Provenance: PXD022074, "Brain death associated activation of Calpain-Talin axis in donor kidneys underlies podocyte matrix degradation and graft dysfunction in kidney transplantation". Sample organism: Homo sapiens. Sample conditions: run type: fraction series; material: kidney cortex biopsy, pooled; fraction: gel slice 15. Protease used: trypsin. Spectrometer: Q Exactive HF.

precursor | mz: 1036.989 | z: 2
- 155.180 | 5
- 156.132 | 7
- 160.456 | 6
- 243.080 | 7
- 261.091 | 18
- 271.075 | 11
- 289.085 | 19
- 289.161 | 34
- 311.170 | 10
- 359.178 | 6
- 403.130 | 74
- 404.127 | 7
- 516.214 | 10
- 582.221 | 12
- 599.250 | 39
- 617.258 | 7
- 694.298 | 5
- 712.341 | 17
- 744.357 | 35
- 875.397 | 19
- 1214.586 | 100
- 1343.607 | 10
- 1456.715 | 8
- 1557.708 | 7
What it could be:
  [+26.0157]-DM[+15.9949]NLTLEPEIMPAATDNR, 0.90
PTMs: an acetaldehyde adduct on the N-terminus and oxidation on M2
Backbone bonds with an ion: 9 of 17
Protein's organism: Homo sapiens
Observed mass: 2071.963 Da
Explained peaks: 261.091 a2, 271.075 b2-H2O, 289.085 b2, 289.161 y2, 403.130 b3, 516.214 b4, 599.250 b5-H2O, 617.258 b5, 712.341 b6-H2O, 744.357 y7, 875.397 y8, 1214.586 y11, 1343.607 y12, 1456.715 y13